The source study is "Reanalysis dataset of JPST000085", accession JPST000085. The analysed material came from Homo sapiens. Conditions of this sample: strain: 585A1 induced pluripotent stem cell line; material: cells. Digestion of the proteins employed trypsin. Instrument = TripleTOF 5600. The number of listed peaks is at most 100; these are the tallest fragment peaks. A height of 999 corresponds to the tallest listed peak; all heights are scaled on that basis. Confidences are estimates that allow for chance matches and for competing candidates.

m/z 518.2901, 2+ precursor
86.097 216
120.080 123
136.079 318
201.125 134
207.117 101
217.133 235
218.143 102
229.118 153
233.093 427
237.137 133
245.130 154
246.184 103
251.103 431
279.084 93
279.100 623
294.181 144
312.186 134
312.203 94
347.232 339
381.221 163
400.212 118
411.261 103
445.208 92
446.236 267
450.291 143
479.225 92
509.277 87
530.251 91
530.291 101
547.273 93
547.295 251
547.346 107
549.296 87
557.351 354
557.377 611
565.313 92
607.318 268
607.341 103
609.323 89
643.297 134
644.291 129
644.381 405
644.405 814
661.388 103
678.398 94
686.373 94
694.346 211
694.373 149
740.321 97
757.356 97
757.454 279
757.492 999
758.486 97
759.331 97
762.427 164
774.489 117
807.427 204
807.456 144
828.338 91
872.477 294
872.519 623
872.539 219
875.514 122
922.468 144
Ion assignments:
246.18,y2 +VK
347.23,y3 +T
557.38,y5 +PI
644.41,y6 +S
757.49,y7 +L
872.52,y8 +D
279.10,b2 +YD
251.10,a2
86.10,Imm-L/I
136.08,Imm-Y
Candidate peptides:
1) YDLSPITVK [very strong, 99%]
Chemical formula: C48H78N10O15; Share of listed intensity explained: 38%; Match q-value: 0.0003; Protein match: Endoplasmic reticulum-Golgi intermediate compartment protein 1 (ERGIC1, Q969X5); Position in protein: 233-241; Neutral mass: 1034.566 Da